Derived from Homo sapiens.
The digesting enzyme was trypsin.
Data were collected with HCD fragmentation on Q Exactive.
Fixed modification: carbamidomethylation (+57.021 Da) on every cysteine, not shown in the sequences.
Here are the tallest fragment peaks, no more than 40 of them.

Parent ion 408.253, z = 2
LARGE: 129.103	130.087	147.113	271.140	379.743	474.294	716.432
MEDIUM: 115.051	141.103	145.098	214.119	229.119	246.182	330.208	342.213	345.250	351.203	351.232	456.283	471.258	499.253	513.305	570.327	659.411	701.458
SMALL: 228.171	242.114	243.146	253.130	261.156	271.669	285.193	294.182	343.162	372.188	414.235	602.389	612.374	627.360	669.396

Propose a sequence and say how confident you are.
1) NKEVVVK (99%)

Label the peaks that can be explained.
{"129.103": "y1-H2O", "130.087": "y1-NH3", "147.113": "y1", "228.171": "y2-H2O", "243.146": "b2", "246.182": "y2", "345.250": "y3", "351.232": "y6++", "372.188": "b3", "456.283": "int. KEVV", "471.258": "b4", "570.327": "b5", "669.396": "b6", "701.458": "y6"}